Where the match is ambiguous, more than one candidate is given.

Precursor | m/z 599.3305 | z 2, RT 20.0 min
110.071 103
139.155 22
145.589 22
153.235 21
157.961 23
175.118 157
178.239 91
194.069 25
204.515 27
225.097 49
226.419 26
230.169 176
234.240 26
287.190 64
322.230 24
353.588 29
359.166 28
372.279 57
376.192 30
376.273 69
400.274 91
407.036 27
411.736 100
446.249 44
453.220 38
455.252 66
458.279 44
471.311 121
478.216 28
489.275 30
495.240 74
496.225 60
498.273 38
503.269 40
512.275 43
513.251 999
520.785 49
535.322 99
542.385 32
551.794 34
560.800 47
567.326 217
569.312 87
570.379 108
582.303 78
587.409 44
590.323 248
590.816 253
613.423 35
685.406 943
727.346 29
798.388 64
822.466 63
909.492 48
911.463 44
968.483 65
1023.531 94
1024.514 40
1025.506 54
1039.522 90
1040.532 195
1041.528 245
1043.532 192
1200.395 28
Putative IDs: {"[+229.1629]-GLAVDHSNR": "99%"}
PTMs: a TMT 6/10/11-plex tag on the N-terminus; Backbone bonds with an ion: 8 of 8; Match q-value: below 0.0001; Measured neutral mass: 1196.646 Da; Order not shown by the fragments: none
Labelled peaks:
110.071 103 imm H
139.155 22 unknown
145.589 22 unknown
153.235 21 unknown
157.961 23 unknown
175.118 157 y1
178.239 91 unknown
194.069 25 unknown
204.515 27 unknown
225.097 49 HS internal
226.419 26 unknown
230.169 176 cleaved tag
234.240 26 unknown
287.190 64 b1
322.230 24 unknown
353.588 29 unknown
359.166 28 y3-NH3
372.279 57 a2
376.192 30 y3
376.273 69 unknown
400.274 91 b2
407.036 27 unknown
411.736 100 b6^2+
446.249 44 b7-H2O^2+
453.220 38 unknown
455.252 66 b7^2+
458.279 44 unknown
471.311 121 b3
478.216 28 unknown
489.275 30 unknown
495.240 74 y4-H2O
496.225 60 y4-NH3
498.273 38 unknown
503.269 40 b8-H2O^2+
512.275 43 b8^2+
513.251 999 y4
520.785 49 unknown
535.322 99 unknown
542.385 32 a4
551.794 34 unknown
560.800 47 unknown
567.326 217 unknown
569.312 87 unknown
570.379 108 b4
582.303 78 unknown
587.409 44 unknown
590.323 248 p-H2O^2+
590.816 253 p-NH3^2+
613.423 35 unknown
685.406 943 b5
727.346 29 y6
798.388 64 y7
822.466 63 b6
909.492 48 b7
911.463 44 y8
968.483 65 unknown
1023.531 94 b8
1024.514 40 unknown
1025.506 54 unknown
1039.522 90 unknown
1040.532 195 unknown
1041.528 245 unknown
1043.532 192 unknown
1200.395 28 unknown

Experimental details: Organism: Felis catus. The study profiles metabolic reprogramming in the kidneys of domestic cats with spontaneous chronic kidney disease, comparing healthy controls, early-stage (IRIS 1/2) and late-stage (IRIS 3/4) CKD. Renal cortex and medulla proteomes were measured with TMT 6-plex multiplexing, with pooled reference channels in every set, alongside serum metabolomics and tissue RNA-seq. Experimental condition: material: kidney cortex. Proteolytic enzyme: trypsin. Instrument of acquisition: Orbitrap Fusion Lumos.